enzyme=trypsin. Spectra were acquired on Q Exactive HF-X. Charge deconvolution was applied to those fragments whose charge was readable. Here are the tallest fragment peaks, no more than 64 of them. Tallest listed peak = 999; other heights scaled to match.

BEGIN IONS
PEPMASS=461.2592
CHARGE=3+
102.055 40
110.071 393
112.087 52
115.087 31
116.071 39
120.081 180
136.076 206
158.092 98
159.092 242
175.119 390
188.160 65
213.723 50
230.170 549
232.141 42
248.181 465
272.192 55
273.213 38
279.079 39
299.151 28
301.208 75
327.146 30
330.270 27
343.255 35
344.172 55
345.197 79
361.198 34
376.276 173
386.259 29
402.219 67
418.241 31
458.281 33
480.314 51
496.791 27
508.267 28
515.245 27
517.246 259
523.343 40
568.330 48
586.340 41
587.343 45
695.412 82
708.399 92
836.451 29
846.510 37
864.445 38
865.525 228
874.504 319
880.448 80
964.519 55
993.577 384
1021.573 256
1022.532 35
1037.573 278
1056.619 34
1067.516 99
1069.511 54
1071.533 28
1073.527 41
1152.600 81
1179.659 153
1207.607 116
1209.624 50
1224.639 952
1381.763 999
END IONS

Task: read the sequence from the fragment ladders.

The 3+ precursor ion, m/z 461.2592, has neutral mass 1380.756 Da.

y ladder from the C-terminus, baseline water + proton = 19.018:
y1 175.119: +156.101 = R
y2 361.198: +186.079 = W
y3 508.267: +147.069 = F
y4 865.525: +357.258 = K(+229.16)
y6 1037.573: +172.048 = a mass that would fit D + G
Last y ion to MH+: 344.19 = D with the terminal +229.16

b series, reading in from the N-terminus, initial value a proton (1.007):
b1 345.197: +344.190 = D with the terminal +229.16
b2 402.219: +57.022 = G
b3 517.246: +115.027 = D
b4 874.504: +357.258 = K(+229.16)
b5 1021.573: +147.069 = F
Going from the last b ion to the whole peptide (MH+ minus water): 342.18 = a mass that would fit R + W

Matched peptide: [+229.1629]-DGDK[+229.1629]FWR. Calculated mass: 1380.756 Da.

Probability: 99%
Peak annotations:
  175.119 y1
  361.198 y2
  508.267 y3
  865.525 y4
  1037.573 y6
  345.197 b1
  402.219 b2
  517.246 b3
  874.504 b4
  1021.573 b5
  158.092 y1-NH3
  344.172 y2-NH3
  846.510 a4
  993.577 a5
  1381.763 parent
  112.087 immonium R-NH3
  120.081 immonium F
  159.092 immonium W
  230.170 tag ion